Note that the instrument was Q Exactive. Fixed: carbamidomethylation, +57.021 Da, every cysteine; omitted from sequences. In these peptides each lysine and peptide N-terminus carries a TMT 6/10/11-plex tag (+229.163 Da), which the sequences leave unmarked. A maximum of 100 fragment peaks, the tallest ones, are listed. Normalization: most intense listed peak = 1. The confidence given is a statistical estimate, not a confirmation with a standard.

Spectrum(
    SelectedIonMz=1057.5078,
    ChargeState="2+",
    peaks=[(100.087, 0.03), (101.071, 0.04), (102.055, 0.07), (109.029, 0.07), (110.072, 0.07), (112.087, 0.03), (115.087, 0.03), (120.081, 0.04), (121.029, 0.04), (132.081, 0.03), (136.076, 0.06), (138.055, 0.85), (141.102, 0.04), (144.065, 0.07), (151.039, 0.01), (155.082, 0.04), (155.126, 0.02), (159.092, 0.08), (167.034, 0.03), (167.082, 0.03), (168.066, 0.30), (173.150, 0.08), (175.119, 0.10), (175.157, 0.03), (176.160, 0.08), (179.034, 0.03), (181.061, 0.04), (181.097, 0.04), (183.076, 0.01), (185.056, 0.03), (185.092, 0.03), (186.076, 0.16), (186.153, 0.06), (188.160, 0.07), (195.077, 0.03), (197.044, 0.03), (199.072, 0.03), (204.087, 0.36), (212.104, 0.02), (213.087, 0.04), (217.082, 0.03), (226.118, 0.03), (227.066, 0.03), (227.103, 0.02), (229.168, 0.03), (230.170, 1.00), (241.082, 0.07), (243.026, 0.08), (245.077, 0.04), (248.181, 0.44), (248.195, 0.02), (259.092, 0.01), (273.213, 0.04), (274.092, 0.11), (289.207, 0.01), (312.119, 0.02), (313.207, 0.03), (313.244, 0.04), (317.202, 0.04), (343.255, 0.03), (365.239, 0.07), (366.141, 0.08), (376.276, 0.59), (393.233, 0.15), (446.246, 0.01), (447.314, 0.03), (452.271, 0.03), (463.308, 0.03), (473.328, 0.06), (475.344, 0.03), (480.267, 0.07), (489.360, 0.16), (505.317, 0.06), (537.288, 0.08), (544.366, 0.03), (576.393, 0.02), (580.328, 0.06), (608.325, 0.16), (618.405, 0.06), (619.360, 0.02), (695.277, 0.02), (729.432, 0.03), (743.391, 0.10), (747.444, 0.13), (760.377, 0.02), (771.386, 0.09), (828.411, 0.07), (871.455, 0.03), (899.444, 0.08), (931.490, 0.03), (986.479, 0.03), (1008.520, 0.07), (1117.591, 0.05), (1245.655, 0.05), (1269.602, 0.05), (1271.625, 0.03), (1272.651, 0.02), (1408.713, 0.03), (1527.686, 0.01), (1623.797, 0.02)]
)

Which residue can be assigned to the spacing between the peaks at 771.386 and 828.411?
A difference of 57.025 is observed; it matches glycine (G), residue mass 57.021.

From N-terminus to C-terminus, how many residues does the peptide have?
It contains 15 residues.

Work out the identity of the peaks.
376.28 is y1, 489.36 is y2, 618.41 is y3, 747.44 is y4, 393.23 is b1, 480.27 is b2, 537.29 is b3, 608.33 is b4, 771.39 is b5, 828.41 is b6, 899.44 is b7, 986.48 is b8, 729.43 is y4-H2O, 931.49 is y6-H3PO4, 1117.59 is y8-H3PO4, 1245.66 is y10-H3PO4, 1408.71 is y11-H3PO4, 1623.80 is y14-H3PO4, 1269.60 is b11-H3PO4, 1527.69 is b13-H3PO4, 365.24 is a1, 452.27 is a2, 580.33 is a4, 743.39 is a5, 871.46 is a7, 1008.52 is p-H3PO4(2+), 102.06 is imm(E), 136.08 is imm(Y), 230.17 is whole tag

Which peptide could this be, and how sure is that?
YSGAYGASVS(+79.97)DEELK (probable, 90%); YSGAYGAS(+79.97)VSDEELK (outside chance, 5%)

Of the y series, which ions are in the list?
y1, y2, y3 and y4.

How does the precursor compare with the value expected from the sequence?
The theoretical value, m/z 1057.5084, yields a relative error of -0.6 ppm.